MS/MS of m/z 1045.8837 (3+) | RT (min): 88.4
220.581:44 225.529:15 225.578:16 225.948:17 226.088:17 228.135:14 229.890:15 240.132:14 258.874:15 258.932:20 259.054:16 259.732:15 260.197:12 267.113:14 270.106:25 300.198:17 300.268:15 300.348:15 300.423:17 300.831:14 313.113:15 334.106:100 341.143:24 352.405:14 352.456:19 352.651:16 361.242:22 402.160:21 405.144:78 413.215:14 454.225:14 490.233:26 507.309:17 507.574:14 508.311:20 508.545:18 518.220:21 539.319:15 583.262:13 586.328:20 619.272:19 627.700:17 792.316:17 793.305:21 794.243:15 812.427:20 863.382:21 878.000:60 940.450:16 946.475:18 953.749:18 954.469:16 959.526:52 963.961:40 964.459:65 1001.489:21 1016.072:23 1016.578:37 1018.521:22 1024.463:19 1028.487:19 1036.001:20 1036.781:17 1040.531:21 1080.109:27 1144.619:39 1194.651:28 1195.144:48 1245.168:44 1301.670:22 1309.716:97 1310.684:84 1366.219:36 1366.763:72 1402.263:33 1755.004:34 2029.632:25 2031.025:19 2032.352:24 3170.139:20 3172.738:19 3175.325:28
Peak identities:
- 260.20: y2 +LK
- 361.24: y3 +T
- 508.31: y4 +F
- 1755.00: y15
- 878.00: y15²⁺
- 959.53: y16²⁺ +Y
- 1016.07: y17²⁺ +L
- 1080.11: y18²⁺ +Q
- 1194.65: y20²⁺ +TQ
- 1245.17: y21²⁺ +T
- 1309.72: y22²⁺ +E
- 334.11: b3 +M[Oxidation]GE
- 405.14: b4 +A
- 518.22: b5 +I
- 270.11: b3-CH4SO
- 341.14: b4-CH4SO
- 454.23: b5-CH4SO
- 490.23: a5
- 1016.58: y17²⁺ 13C
- 1195.14: y20²⁺ 13C
Leading candidate: M[Oxidation]GEAIETTQQLYPSLLERNPNLLFTLK
ID confidence: fairly confident
Formula: C140H227N35O44S | Calculated mass: 3134.6322 Da | Cleavages seen: 12 of 26 | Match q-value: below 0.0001 | Protein: Ran-binding protein 9 (RANBP9, Q96S59) | Protein positions: 419-445 | Taxon: Homo sapiens | Neutral mass: 3134.629 Da

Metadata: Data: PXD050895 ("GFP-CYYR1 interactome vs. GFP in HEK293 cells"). Sampled organism(s): Homo sapiens. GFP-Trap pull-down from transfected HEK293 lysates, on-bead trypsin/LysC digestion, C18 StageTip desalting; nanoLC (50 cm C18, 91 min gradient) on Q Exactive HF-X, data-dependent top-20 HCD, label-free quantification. Proteins were digested with trypsin. MS instrument: Q Exactive HF-X | fragmentation: HCD.